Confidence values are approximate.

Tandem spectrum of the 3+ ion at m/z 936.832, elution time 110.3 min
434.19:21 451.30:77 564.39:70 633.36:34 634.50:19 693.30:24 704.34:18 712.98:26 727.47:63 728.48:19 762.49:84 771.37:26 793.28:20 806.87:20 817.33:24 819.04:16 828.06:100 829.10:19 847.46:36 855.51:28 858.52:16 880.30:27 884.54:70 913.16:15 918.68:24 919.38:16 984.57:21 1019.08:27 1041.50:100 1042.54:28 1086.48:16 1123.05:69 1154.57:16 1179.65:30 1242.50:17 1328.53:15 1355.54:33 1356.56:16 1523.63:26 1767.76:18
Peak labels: b12++ (828.06), y6+ or b16++ (1041.50), b11-H2O++ (762.49), y1+ (451.30), y2+ (564.39), b13++ (884.54), b17++ (1123.05), y3+ (727.47), b5+ (847.46), b3+ (633.36), b9+ (1355.54), b18++ (1179.65), y4+ (855.51), b10-H2O++ (712.98), b11++ (771.37), b11-H2O+ (1523.63), b1+ (434.19), y5+ (984.57), y3+ M+1 (728.48), b13+ (1767.76), b8+ (1242.50), b12-H2O++ (819.04), b9+ M+1 (1356.56), y7+ (1154.57), b14++ (913.16)
Peptide: (tmtpro)-EAQTLC(triox)DELSVLIGEQYLK(tmtpro)
Est. probability: 0.85
Chemical formula: C110[13C]14H204N24[15N]4O42S | Calculated monoisotopic mass: 2807.4760 Da | Protein match: Microtubule-actin cross-linking factor 1, isoforms 1/2/3/4/5 (MACF1, Q9UPN3) | Protein positions: 4747-4765 | Species: Homo sapiens | Measured neutral mass: 2807.474 Da

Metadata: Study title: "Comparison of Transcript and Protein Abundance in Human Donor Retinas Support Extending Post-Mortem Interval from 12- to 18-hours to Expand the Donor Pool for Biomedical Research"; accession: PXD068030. Sample organism: Homo sapiens. Conditions of this sample: material: retina (macular punch inferior to fovea); mixed in multiplex: post-mortem interval 12 h and 18 h, 7 donors; fraction: high pH fraction 24% acetonitrile. Digestion was done with trypsin. Tandem mass spectra were obtained on Orbitrap Eclipse by means of CID fragmentation. Fragment m/z values are accurate only to about 0.5.